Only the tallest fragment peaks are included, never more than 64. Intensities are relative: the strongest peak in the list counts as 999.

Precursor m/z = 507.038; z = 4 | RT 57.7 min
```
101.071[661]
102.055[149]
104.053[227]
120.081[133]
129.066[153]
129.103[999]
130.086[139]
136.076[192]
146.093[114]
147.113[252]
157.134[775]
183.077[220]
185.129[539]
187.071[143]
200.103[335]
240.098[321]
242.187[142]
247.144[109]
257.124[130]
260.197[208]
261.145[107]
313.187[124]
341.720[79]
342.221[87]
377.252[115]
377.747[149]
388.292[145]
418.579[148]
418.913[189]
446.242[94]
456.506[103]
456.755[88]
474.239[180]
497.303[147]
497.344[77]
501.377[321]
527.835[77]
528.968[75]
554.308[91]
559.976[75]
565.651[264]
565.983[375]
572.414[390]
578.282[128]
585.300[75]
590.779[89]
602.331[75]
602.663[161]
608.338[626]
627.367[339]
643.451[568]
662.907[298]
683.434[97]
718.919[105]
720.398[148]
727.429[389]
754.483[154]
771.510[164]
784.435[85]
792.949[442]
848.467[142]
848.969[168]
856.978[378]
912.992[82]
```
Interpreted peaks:
147.113: y1
260.197: y2
388.292: y3
501.377: y4
572.414: y5
643.451: y6
771.510: y7
527.835: y10++
662.907: y12++
727.429: y13++
792.949: y14++
528.968: y14+++
856.978: y15++
185.129: b2
313.187: b3
578.282: b10++
129.103: y1-H2O
130.086: y1-NH3
242.187: y2-H2O
754.483: y7-NH3
377.747: y7-NH3++
718.919: y13-NH3++
784.435: y14-NH3++
848.467: y15-NH3++
157.134: a2
200.103: internal AQ
257.124: internal QQ
101.071: imm. Q
102.055: imm. E
104.053: imm. M
848.969: y15-NH3++ M+1
Candidate sequences:
1. LAQQMENRPSVQAALKLK: 99%
Formula: C87H153N27O26S
Backbone bonds with an ion: 14 of 17
Taxon: Homo sapiens

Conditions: Source organism: Homo sapiens. Recorded for this sample: strain: K562; material: nuclear fraction; extract: total protein; method: nanoLC-MS/MS Q Exactive Plus, data-dependent; fraction: unfractionated. Peptides were generated by digestion with trypsin. The method of fragmentation was HCD.